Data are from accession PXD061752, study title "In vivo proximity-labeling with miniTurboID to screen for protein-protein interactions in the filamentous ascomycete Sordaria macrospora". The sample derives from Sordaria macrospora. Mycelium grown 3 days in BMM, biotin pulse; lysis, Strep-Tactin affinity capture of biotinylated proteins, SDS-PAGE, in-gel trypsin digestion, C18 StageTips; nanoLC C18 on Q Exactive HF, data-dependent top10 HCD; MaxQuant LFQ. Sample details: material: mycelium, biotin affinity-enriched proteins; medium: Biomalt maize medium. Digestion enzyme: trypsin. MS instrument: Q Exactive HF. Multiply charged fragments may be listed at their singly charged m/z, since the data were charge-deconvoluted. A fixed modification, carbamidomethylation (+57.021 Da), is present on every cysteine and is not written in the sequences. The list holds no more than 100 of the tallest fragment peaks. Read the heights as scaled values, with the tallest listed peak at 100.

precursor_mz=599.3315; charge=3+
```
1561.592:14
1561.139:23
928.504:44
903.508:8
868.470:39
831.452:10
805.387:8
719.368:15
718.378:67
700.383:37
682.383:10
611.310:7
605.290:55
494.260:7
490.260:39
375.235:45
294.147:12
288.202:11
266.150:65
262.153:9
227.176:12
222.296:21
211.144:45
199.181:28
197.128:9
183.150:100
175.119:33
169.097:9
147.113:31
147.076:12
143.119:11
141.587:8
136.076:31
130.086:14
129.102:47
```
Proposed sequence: KILEESPAPLLDDVTR (confidence 0.99)
Modifications: none | Chemical formula: C79H134N20O27 | Monoisotopic mass: 1794.9727 Da | Bonds covered: 8 of 15 | Protein match: Uncharacterized protein (SMACR_01282, A0A8S8ZXI4) | Protein positions: 287-302 | Species: Sordaria macrospora | Peptide ends: one end was not made by the enzyme
Assigned peaks: y1 at 175.119; y3 at 375.235; y4 at 490.260; y5 at 605.290; y6 at 718.378; y7 at 831.452; y8 at 928.504; b6 at 700.383; b8 at 868.470; y5-H2O^2 at 294.147; b6-H2O at 682.383; internal-PA at 169.097; internal-PL-CO at 183.150; internal-IL-CO at 199.181; internal-PL at 211.144; internal-IL at 227.176; internal-PAP at 266.150